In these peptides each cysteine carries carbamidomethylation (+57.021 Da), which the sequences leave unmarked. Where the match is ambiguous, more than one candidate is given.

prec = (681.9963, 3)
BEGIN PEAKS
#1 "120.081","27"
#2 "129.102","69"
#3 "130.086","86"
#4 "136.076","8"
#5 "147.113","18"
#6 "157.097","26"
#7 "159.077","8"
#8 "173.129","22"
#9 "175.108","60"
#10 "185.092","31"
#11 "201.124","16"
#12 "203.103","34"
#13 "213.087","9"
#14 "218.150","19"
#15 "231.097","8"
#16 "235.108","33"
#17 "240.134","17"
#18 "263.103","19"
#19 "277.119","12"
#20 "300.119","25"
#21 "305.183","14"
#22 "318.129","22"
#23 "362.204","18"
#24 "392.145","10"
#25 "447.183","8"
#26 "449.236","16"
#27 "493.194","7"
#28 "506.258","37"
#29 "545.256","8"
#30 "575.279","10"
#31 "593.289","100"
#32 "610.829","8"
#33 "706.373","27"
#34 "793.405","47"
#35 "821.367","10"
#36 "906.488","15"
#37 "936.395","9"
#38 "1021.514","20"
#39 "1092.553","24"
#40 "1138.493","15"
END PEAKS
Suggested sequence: TTDFETEKADISISGSGSAK
Match probability: 99%
Molecular formula: C85H138N22O36; Explained intensity: 90%; Backbone bonds with an ion: 15 of 19; Measured neutral mass: 2042.967 Da; Order not shown by the fragments: F4-E7
Ion assignments:
120.081: imm F
129.102: y1-18
130.086: y1-17
147.113: y1
159.077: internal-SA
175.108: a2
185.092: b2-18
201.124: y2-17
203.103: b2
213.087: internal-ET-18
218.150: y2
231.097: internal-ET
235.108: internal-DF-28
263.103: internal-DF
277.119: internal-FE
300.119: b3-18
305.183: y3
318.129: b3
362.204: y4
392.145: internal-DFE
447.183: b4-18
449.236: y5
493.194: internal-TDFE
506.258: y6
575.279: y7-18
593.289: y7
610.829: y13^2+
706.373: y8
793.405: y9
906.488: y10
1021.514: y11
1092.553: y12
1138.493: b10

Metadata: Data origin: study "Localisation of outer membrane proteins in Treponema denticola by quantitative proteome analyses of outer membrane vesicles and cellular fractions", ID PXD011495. The origin of the sample is Treponema denticola ATCC 35405. Conditions of this sample: strain: ATCC 35405. For digestion, trypsin was used. Setup: Q Exactive, HCD.